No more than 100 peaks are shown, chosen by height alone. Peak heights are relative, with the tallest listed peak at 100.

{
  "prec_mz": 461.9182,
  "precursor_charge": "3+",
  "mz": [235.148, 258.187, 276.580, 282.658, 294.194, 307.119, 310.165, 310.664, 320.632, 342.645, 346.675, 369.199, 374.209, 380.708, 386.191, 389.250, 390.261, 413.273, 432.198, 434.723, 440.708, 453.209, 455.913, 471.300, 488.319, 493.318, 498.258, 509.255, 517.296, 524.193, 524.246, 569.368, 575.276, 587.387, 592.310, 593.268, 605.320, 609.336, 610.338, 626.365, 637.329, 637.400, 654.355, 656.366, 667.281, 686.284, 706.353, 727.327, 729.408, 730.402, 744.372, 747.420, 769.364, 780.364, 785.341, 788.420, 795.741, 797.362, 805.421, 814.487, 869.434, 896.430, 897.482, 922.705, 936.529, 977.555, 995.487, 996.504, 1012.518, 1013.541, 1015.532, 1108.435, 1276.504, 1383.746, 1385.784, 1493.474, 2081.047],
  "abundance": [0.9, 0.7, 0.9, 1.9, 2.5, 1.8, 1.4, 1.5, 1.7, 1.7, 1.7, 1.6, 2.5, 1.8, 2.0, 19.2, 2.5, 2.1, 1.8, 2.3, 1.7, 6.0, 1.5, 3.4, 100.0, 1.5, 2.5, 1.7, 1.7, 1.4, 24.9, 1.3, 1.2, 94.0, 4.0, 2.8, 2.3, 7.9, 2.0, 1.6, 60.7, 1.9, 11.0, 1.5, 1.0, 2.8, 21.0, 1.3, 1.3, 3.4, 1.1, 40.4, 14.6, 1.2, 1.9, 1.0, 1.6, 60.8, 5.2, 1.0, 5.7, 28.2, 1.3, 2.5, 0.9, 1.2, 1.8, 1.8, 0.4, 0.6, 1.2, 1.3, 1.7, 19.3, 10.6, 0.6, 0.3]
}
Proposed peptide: SLHDALC(cam)VVK(hib)R
Assignment confidence: very likely
Elemental formula: C59H102N18O18S | Theoretical neutral mass: 1382.7340 Da | Precursor error: -0.9 ppm | Explained intensity: 79% | Cleavages seen: 8 of 10 | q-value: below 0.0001 | Neutral mass: 1382.733 Da | Stretches of unproven order: S1-L2, H3-D4
Peak annotations:
* 488.319 = y3
* 587.387 = y4
* 797.362 = b7
* 637.329 = b6
* 747.420 = y5
* 896.430 = b8
* 524.246 = b5
* 1383.746 = precursor
* 389.250 = y2
* 769.364 = a7
* 609.336 = a6
* 453.209 = b4
* 592.310 = y9^2+
* 498.258 = b9^2+
* 374.209 = y5^2+
* 294.194 = y4^2+
* 605.320 = b10^2+
* 413.273 = int. VVK(hib)
* 610.338 = a6 isotope
* 995.487 = b9
* 455.913 = precursor-H2O^3+
* 310.165 = b6-H2O^2+

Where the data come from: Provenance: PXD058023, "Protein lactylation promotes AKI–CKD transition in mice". Source species: Mus musculus. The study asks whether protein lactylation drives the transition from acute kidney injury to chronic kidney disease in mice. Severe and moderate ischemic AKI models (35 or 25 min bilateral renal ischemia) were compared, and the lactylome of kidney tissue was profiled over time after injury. Protein digestion was performed with trypsin. MS used: timsTOF Pro. Multiply charged fragments may be listed at their singly charged m/z, since the data were charge-deconvoluted.